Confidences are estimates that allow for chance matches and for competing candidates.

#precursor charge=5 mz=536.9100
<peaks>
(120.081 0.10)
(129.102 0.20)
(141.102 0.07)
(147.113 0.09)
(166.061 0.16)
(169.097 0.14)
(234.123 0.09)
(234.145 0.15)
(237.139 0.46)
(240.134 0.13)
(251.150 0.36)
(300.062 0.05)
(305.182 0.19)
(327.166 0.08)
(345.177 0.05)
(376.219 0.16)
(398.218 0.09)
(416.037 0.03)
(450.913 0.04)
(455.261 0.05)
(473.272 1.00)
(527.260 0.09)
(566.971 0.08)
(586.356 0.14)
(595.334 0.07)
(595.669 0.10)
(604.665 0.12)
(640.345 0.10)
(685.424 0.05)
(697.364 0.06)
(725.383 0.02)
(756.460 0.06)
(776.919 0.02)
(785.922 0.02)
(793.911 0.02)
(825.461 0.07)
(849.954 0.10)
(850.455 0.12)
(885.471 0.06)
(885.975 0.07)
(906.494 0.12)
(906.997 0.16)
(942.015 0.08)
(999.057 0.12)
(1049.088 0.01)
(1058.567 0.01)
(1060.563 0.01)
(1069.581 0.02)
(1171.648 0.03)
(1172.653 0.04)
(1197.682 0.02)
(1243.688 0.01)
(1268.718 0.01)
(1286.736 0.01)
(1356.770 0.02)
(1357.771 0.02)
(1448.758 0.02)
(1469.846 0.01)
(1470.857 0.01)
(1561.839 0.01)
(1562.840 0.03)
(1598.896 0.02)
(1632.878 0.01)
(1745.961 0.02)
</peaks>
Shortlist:
- IHFELGKPFKPFEQLLAVLPAASK - 99%
PTMs: none
Calculated monoisotopic mass: 2679.5152 Da
Share of listed intensity explained: 78%
Bond coverage: 19 of 23
Protein match: 5'-3' exoribonuclease 1 (XRN1, Q8IZH2)
Residues: 500-523
Taxon: Homo sapiens
Measured neutral mass: 2679.514 Da
Fragment matches:
m/z 147.113: y1
m/z 234.145: y2
m/z 305.182: y3
m/z 376.219: y4
m/z 473.272: y5
m/z 237.139: y5^2+
m/z 586.356: y6
m/z 685.424: y7
m/z 756.460: y8
m/z 251.150: b2
m/z 398.218: b3
m/z 527.260: b4
m/z 640.345: b5
m/z 697.364: b6
m/z 825.461: b7
m/z 1069.581: b9
m/z 1197.682: b10
m/z 785.922: b13^2+
m/z 849.954: b14^2+
m/z 566.971: b14^3+
m/z 906.494: b15^2+
m/z 604.665: b15^3+
m/z 129.102: y1-18
m/z 455.261: y5-18
m/z 776.919: b13-18^2+
m/z 141.102: PA-28 internal
m/z 169.097: PA internal
m/z 240.134: PAA internal
m/z 327.166: PAAS internal
m/z 120.081: immonium F
m/z 850.455: b14^2+ isotope
m/z 906.997: b15^2+ isotope

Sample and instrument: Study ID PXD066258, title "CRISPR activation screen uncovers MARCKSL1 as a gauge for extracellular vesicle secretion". Sample organism: Homo sapiens. enzyme=trypsin. The fragments were produced by HCD.